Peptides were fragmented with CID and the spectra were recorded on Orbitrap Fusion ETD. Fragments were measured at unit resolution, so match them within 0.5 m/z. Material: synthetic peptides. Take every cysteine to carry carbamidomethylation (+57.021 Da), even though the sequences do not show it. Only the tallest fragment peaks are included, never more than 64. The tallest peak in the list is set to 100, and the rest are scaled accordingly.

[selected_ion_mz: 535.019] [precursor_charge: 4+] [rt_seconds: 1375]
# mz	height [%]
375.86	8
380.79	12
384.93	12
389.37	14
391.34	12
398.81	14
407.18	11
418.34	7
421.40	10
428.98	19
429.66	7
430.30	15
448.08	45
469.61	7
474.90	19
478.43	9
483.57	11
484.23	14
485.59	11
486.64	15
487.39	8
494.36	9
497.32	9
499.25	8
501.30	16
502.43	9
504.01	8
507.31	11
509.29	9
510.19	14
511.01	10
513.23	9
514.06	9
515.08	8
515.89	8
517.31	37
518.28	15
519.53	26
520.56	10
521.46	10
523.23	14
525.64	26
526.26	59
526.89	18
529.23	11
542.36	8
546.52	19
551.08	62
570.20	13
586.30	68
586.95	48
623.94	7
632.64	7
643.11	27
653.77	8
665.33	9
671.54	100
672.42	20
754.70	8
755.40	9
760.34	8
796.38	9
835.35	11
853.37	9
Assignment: EEHVTSLGLAQNPENQSRK (confidence 0.99)
Formula: C88H145N29O33
Calculated monoisotopic mass: 2136.0560 Da
Bond coverage: 5 of 18
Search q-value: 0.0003
Precursor neutral mass: 2136.047 Da
Termini: one end was not made by the enzyme
Fragment assignments: 398.81 -> b(7)^2 | 429.66 -> y(7)^2 | 448.08 -> y(12)^3 | 519.53 -> b(10)^2 | 551.08 -> y(9)^2 | 586.30 -> y(10)^2 | 643.11 -> y(11)^2 | 665.33 -> b(6)-18 | 671.54 -> y(12)^2 | 796.38 -> b(7) | 835.35 -> b(8)-18 | 853.37 -> b(8)